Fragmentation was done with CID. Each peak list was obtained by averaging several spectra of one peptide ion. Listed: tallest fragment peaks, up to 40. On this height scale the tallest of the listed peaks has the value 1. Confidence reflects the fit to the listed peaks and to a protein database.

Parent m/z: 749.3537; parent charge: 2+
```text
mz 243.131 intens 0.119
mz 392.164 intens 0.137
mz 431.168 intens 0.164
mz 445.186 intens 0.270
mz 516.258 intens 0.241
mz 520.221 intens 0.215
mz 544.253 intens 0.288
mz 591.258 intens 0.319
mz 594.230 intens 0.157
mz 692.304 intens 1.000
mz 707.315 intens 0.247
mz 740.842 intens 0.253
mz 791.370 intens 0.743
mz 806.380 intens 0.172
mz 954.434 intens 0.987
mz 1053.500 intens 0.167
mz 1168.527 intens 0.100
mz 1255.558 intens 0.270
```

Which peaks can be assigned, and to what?
y3 +GC(cam)R = 392.164 | y4 +Q = 520.221 | y5 +A = 591.258 | y6 +T = 692.304 | y7 +V = 791.370 | y8 +Y = 954.434 | y9 +V = 1053.500 | y10 +D = 1168.527 | y11 +S = 1255.558 | b2 +IE = 243.131 | b4 +SD = 445.186 | b5 +V = 544.253 | b6 +Y = 707.315 | b7 +V = 806.380 | a5 = 516.258 | int ESDV = 431.168

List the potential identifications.
IESDVYVTAQGC(cam)R (0.99)

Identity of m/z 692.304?
Ion: y6. m/z: 692.304. Corresponds to the last 6 residues (TAQGCR), charge 1+.

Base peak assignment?
Ion y6 is the peak at m/z 692.304: the last 6 residues (TAQGCR), charge 1+.

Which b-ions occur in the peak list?
b2, b4, b5, b6 and b7.